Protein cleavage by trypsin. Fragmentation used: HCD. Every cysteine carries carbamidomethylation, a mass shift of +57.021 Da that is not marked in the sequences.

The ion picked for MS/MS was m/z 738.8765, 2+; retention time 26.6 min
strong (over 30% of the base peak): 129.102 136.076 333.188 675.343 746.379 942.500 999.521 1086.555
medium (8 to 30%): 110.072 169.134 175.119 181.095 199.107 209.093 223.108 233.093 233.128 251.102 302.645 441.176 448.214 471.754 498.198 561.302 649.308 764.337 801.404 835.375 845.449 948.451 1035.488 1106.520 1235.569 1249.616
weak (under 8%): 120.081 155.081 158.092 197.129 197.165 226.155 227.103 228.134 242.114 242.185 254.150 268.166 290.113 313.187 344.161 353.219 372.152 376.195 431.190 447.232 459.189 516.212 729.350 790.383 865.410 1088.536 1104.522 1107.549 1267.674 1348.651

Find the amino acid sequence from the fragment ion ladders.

In neutral form, the 2+ precursor at m/z 738.8765 has a mass of 1475.738 Da.

y ions, from the C-terminus, starting at water plus a proton (19.018):
y1 175.119: +156.101 = R
y3 376.195: +201.076 = a gap that may be N + S (this step gives no order)
y4 447.232: +71.037 = A
y6 649.308: +202.076 = a gap that may be A + M, or D + S, or T + T (this step gives no order)
y7 764.337: +115.029 = D
y8 835.375: +71.038 = A
y9 948.451: +113.076 = L/I
y10 1035.488: +87.037 = S
y11 1106.520: +71.032 = A
y12 1235.569: +129.049 = E
y13 1348.651: +113.082 = L/I
Whole peptide (MH+) minus the last y ion: 128.09 = K

Sequence with mass gaps: KLEASLAD[gap 202.076]A[gap 201.076]R. L stands for leucine or isoleucine, which have the same mass.

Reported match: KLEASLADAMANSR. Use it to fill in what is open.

AM weighs 202.078, for the gap of 202.076.
NS weighs 201.075, for the gap of 201.076.
Total: 1475.740 Da calculated, 1475.738 Da from the precursor.

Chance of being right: 0.99
Marked peaks: [(649.308, "y6"), (1235.569, "y12"), (175.119, "y1"), (835.375, "y8"), (1035.488, "y10"), (1106.520, "y11"), (764.337, "y7"), (948.451, "y9"), (1348.651, "y13"), (353.219, "b3-H2O"), (158.092, "y1-NH3"), (376.195, "y3"), (447.232, "y4"), (242.185, "b2")]
Looks chimeric with: EPYSGPVANLDSAR (2+), giving b2 227.103, y3 333.188, y4 448.214, y5 561.302, y6 675.343, y7 746.379, y8 845.449, y9 942.500, y10 999.521, y11 1086.555, y12 1249.616